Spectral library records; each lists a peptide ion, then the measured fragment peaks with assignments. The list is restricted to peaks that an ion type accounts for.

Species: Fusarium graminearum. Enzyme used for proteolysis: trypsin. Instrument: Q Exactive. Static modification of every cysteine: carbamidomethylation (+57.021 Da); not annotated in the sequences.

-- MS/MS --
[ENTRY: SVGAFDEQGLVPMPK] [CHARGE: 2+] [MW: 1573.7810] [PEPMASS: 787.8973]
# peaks
	120.081:1943 F immonium
	129.102:1033 y1-H2O
	147.113:657 y1
	159.113:5229 a2
	185.166:401 internal LV-CO
	187.108:2241 b2
	213.160:493 internal LV
	226.119:352 b3-H2O
	226.156:1193 y2-H2O
	244.130:3865 b3
	244.166:8838 y2
	245.078:714 internal DE
	263.104:618 internal FD
	287.173:1032 a4
	297.156:663 b4-H2O
	299.171:387 internal QGL
	315.167:1133 b4
	375.208:644 y3
	391.163:537 internal GAFD
	444.224:334 b5-H2O
	462.236:369 b5
	472.260:10000 y4
	520.205:380 internal FDEQ
	559.250:389 b6-H2O
	571.328:2098 y5
	741.435:2260 y7
	852.464:612 y8-NH3
	869.487:1207 y8
	998.531:1171 y9
	1113.563:2189 y10
	1260.643:2035 y11
	1388.699:1669 y13
Confidence: 0.99

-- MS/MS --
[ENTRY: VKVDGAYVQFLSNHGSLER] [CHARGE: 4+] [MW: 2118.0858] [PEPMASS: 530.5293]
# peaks
	175.119:3135 y1
	228.135:1332 internal VQ
	233.165:2915 internal FL-CO
	244.093:1284 internal DGA
	248.141:1522 internal QF-CO
	252.110:879 internal NH
	261.161:970 internal FL
	276.135:876 internal QF
	343.162:992 internal VDGA
	349.684:3376 y6^2+
	398.192:636 y7-NH3^2+
	406.706:1592 y7^2+
	407.156:1215 internal DGAY
	441.709:2286 y8-NH3^2+
	450.221:4653 y8^2+
	497.763:596 y9-H2O^2+
	504.279:1682 y4
	506.763:4026 y9^2+
	561.301:10000 y5
	570.327:4331 b6
	580.298:4556 y10^2+
	580.800:4812 y10^2+ isotope
	635.324:3662 y11-H2O^2+
	635.818:7407 y11-NH3^2+
	644.322:1561 y11^2+
	698.362:4753 y6
	705.399:1279 a7
	715.379:1124 b7-H2O
	733.390:7866 b7
	795.383:638 y7-NH3
	812.407:3357 y7
	832.462:1869 b8
	882.413:1465 y8-NH3
	899.436:8442 y8
	960.518:837 b9
	1012.519:3252 y9
	1159.585:1168 y10
Confidence: 0.99

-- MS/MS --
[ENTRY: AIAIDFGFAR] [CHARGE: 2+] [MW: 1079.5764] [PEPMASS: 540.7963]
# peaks
	86.097:7861 L/I immonium
	120.081:978 F immonium
	157.134:10000 a2
	158.093:140 y1-NH3
	175.120:1008 y1
	185.129:5625 b2
	229.131:201 y2-NH3
	246.158:233 y2
	256.166:2693 b3
	300.155:474 internal AID
	320.124:246 internal DFG
	352.168:189 internal FGF
	376.199:186 y3-NH3
	393.224:166 y3
	433.220:244 y4-NH3
	450.247:953 y4
	467.194:128 internal DFGF
	580.292:145 y5-NH3
	597.316:4309 y5
	695.318:179 y6-NH3
	712.343:4497 y6
	825.427:1934 y7
	896.465:5024 y8
Confidence: 0.99

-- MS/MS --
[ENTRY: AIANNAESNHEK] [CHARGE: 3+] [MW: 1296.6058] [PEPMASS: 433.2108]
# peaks
	102.056:2176 E immonium
	110.072:3941 H immonium
	129.103:8383 y1-H2O
	130.087:2995 y1-NH3
	147.113:2969 y1
	157.134:10000 a2
	185.129:2244 b2
	258.145:759 y2-H2O
	300.133:879 internal ANN
	413.217:738 y3
	468.182:871 internal ESNH
	557.260:611 y10^2+
	614.289:2437 y5
	743.332:1862 y6
	814.368:1447 y7
	928.410:1326 y8
Confidence: 0.99